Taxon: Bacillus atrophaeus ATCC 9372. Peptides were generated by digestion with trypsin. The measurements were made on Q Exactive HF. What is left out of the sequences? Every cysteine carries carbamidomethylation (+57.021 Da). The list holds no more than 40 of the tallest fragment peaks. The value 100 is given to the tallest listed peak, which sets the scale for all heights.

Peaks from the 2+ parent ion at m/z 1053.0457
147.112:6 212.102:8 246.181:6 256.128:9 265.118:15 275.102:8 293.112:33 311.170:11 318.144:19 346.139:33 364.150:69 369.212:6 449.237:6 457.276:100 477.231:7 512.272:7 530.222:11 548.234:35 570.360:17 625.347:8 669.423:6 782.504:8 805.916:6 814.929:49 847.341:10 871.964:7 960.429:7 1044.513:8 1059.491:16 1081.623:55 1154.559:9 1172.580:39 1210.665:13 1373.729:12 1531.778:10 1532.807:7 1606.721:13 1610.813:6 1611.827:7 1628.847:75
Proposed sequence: EYALPGTYEPSDLVIPNVK - 99%
Calculated monoisotopic mass: 2104.0728 Da
Precursor mass error: +1.9 ppm
Matched intensity: 78%
Cleavages seen: 12 of 18
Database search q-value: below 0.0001
Protein match: YodJ (BATR1942_08505, A0ABN3ZAT1)
Location: 116-134
Neutral mass: 2104.077 Da
Residues whose order the peaks leave open: E1-Y2, P5-T7, P10-D12, P16-N17
Interpreted peaks: 147.112 y(1); 246.181 y(2); 457.276 y(4); 570.360 y(5); 669.423 y(6); 782.504 y(7); 1081.623 y(10); 1210.665 y(11); 1373.729 y(12); 1628.847 y(15); 814.929 y(15)^2; 293.112 b(2); 364.150 b(3); 477.231 b(4); 1611.827 y(15)-17; 805.916 y(15)-18^2; 275.102 b(2)-18; 346.139 b(3)-18; 265.118 a(2); 449.237 a(4); 212.102 int. PN; 256.128 int. PGT; 311.170 int. PNV; 369.212 int. LPGT; 512.272 int. PSDLV; 548.234 int. PGTYE